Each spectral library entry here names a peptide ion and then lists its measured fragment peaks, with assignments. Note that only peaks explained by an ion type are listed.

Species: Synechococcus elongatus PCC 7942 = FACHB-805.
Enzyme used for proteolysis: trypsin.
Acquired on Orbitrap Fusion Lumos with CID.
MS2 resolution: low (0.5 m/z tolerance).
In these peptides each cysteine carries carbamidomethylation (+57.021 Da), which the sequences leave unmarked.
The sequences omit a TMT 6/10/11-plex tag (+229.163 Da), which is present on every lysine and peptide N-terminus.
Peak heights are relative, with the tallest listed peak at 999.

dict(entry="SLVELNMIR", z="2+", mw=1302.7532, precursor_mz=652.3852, masses=np.array([317.23,402.25,430.30,529.35,630.46,640.50,643.58,646.35,658.41,771.52,775.41,874.47,885.54,987.65,1016.63,1129.57,1130.60]), heights=np.array([250,168,393,463,174,168,999,603,546,199,328,405,414,339,475,379,319]), annotation=["b1","y3-NH3 or a2","b2","b3","a4","b4-H2O","p-H2O++","y5","b4","b5","y6","y7","b6","y8","b7","b8","b8 isotope"])
Conf.: very high, 99%

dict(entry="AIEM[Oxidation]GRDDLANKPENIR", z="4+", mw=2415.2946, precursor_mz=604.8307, masses=np.array([402.25,543.38,567.40,642.51]), heights=np.array([305,702,807,999]), annotation=["y3","b3","b8++","y9++"])
Conf.: very high, 99%

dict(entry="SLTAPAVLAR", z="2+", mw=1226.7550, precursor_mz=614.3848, masses=np.array([317.16,342.27,430.31,531.35,584.44,602.36,605.52,626.45,697.44,698.57,770.47,798.57,799.52,869.50,870.52,911.55,912.53,982.56,1053.61]), heights=np.array([459,250,346,554,266,999,864,572,547,248,585,660,322,798,318,529,267,286,340]), annotation=["b1","y3-NH3","b2","b3","b4-H2O","b4","p-H2O++","y6","y7","y7 isotope","b6","y8","y8 isotope","b7","b7 isotope","y9","y9 isotope","b8","b9"])
Conf.: very high, 99%

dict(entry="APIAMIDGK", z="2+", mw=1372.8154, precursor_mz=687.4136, masses=np.array([273.18,301.18,376.35,433.29,434.31,537.49,548.34,582.41,661.46,678.67,713.44,792.59,826.55,863.52,941.56,942.54,1073.57,1074.63]), heights=np.array([171,537,106,999,150,94,267,208,175,369,157,120,110,165,828,307,941,446]), annotation=["a1","b1","y1","y2","y2 isotope","y8++","y3","b4","y4","p-H2O++","b5","y5","b6","y6","b7","b7 isotope","y8","y8 isotope"])
Conf.: very high, 99%